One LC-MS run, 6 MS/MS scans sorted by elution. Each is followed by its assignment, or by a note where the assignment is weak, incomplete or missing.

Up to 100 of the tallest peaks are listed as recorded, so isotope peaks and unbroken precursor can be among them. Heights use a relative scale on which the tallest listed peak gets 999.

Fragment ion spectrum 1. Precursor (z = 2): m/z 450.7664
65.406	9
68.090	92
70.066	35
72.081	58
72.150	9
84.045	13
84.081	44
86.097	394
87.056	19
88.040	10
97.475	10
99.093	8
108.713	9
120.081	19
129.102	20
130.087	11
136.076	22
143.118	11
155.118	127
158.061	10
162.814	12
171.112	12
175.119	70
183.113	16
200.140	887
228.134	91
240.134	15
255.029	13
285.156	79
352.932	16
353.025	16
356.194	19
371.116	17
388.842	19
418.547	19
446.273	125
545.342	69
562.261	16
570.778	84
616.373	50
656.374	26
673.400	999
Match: [+57.0215]-GIGAVGTIR - moderate
Fragment assignments: V immonium at 72.081, L/I immonium at 86.097, a1 at 87.056, IG-28 internal at 143.118, IG internal at 171.112, y1 at 175.119, a2 at 200.140, b2 at 228.134, b3 at 285.156, b4 at 356.194, y4 at 446.273, y5 at 545.342, y6 at 616.373, y7-17 at 656.374, y7 at 673.400

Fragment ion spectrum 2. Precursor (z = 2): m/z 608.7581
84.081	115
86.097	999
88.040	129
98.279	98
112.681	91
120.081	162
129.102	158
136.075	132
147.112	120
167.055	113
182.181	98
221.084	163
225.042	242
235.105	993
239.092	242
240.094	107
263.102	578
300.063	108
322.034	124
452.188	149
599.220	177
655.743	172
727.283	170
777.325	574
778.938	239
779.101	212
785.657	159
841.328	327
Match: DFLNQM[+15.9949]NM[+31.9898]R - high
Fragment assignments: L/I immonium at 86.097, a1 at 88.040, F immonium at 120.081, a2 at 235.105, b2 at 263.102, y3 at 452.188, y4 at 599.220, y5 at 727.283, y6-64 at 777.325, y6 at 841.328

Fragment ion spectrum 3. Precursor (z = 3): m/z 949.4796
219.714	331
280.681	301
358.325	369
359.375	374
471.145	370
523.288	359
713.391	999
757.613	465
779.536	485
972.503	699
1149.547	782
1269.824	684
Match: VGDLLHGNTGNAPAAQSAAQTSAPAAQQAK with an M+1 precursor - low
Fragment assignments: y7 at 713.391, y10 at 972.503, b12 at 1149.547

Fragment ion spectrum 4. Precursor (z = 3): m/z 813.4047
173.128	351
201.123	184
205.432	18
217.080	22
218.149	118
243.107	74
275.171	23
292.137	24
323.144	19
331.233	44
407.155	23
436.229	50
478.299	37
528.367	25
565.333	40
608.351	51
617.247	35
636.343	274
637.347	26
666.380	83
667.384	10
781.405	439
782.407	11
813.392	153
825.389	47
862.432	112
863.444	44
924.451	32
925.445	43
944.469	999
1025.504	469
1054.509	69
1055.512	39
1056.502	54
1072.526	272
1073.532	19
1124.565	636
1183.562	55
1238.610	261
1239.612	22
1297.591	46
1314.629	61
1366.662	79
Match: TVLQH[+57.0215]PEYVNQQYDTSFIAK - moderate
Fragment assignments: a2 at 173.128, b2 at 201.123, DT internal at 217.080, y2 at 218.149, NQ internal at 243.107, H[+57.0215]P internal at 292.137, QH[+57.0215] internal at 323.144, y3 at 331.233, QYD internal at 407.155, LQH[+57.0215] internal at 436.229, y4 at 478.299, y5 at 565.333, a5 at 608.351, b5 at 636.343, b5+i at 637.347, y6 at 666.380, y6+i at 667.384, y7 at 781.405, y7+i at 782.407, b7 at 862.432, y8 at 944.469, b8 at 1025.504, y9-18 at 1054.509, y9-18+i at 1055.512, y9 at 1072.526, y9+i at 1073.532, b9 at 1124.565, y10-17 at 1183.562, b10 at 1238.610, b10+i at 1239.612, y11-17 at 1297.591, y11 at 1314.629, b11 at 1366.662

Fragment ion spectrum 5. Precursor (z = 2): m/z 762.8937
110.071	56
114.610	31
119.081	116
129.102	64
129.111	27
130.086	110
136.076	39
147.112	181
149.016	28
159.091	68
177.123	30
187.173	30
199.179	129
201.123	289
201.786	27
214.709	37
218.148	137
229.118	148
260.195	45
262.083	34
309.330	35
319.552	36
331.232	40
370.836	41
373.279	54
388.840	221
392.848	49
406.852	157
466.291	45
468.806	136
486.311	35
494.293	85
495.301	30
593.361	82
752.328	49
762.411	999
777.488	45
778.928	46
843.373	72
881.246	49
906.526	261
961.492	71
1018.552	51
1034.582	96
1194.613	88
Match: DLTC[+57.0215]QEALVYIAK with an M+1 precursor - very high
Fragment assignments: y1-18 at 129.102, y1-17 at 130.086, Y immonium at 136.076, y1 at 147.112, a2 at 201.123, y2 at 218.148, b2 at 229.118, TC[+57.0215] internal at 262.083, y3 at 331.232, y4 at 494.293, y5 at 593.361, y7 at 777.488, y8 at 906.526, y9 at 1034.582, y10 at 1194.613

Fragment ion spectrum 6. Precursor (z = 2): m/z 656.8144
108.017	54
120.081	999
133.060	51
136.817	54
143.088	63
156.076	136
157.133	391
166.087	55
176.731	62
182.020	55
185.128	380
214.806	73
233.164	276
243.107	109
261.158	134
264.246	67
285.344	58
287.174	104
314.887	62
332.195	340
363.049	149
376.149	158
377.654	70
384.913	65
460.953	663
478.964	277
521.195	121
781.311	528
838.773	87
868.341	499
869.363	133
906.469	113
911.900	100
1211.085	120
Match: ALFLSPYDYSH - very high
Fragment assignments: F immonium at 120.081, y1 at 156.076, a2 at 157.133, b2 at 185.128, LF-28 internal at 233.164, y2 at 243.107, LF internal at 261.158, b3 at 332.195, PYD internal at 376.149, y4 at 521.195, y6 at 781.311, y7 at 868.341

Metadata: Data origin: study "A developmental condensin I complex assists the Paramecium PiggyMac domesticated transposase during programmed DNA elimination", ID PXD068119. Sampled organism(s): Paramecium tetraurelia. Protease: trypsin. Data acquired on timsTOF Pro 2.